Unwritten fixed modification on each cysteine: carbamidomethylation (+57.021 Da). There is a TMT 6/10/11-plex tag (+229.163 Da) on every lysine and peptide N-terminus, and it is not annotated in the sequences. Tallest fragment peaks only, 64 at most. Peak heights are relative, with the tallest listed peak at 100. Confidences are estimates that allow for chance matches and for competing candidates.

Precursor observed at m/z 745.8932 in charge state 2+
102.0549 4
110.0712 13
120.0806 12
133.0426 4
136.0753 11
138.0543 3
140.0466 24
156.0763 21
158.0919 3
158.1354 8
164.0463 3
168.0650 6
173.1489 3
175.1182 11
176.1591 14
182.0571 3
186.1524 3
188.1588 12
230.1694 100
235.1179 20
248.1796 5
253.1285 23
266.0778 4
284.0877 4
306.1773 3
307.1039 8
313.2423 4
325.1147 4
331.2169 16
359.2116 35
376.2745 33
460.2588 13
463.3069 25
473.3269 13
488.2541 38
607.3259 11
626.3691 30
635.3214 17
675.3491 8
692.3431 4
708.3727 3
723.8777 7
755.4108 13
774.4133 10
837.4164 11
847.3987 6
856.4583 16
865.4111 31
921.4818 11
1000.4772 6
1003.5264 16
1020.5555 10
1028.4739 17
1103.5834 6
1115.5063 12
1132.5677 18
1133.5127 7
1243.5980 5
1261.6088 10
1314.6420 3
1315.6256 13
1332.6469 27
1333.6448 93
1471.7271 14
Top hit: EEFTEYSK
Confidence: high
Formula: C62[13C]8H105N11[15N]2O22; Error: +0.8 ppm; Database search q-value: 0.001; Protein's organism: Nematostella vectensis
Marked peaks: [(376.2745, "y1+"), (463.3069, "y2+"), (626.3691, "y3+"), (755.4108, "y4+"), (856.4583, "y5+"), (1003.5264, "y6+"), (1132.5677, "y7+"), (359.2116, "b1+"), (488.2541, "b2+"), (635.3214, "b3+"), (865.4111, "b5+"), (1028.4739, "b6+"), (1115.5063, "b7+"), (847.3987, "b5-H2O+"), (331.2169, "a1+"), (460.2588, "a2+"), (607.3259, "a3+"), (837.4164, "a5+"), (1000.4772, "a6+"), (102.0549, "immonium E"), (120.0806, "immonium F"), (136.0753, "immonium Y"), (230.1694, "whole tag")]

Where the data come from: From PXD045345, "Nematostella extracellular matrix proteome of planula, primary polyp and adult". Derived from Nematostella vectensis. Conditions of this sample: material: decellularized mesoglea (extracellular matrix). Protein digestion was performed with trypsin. Data acquired on Q Exactive.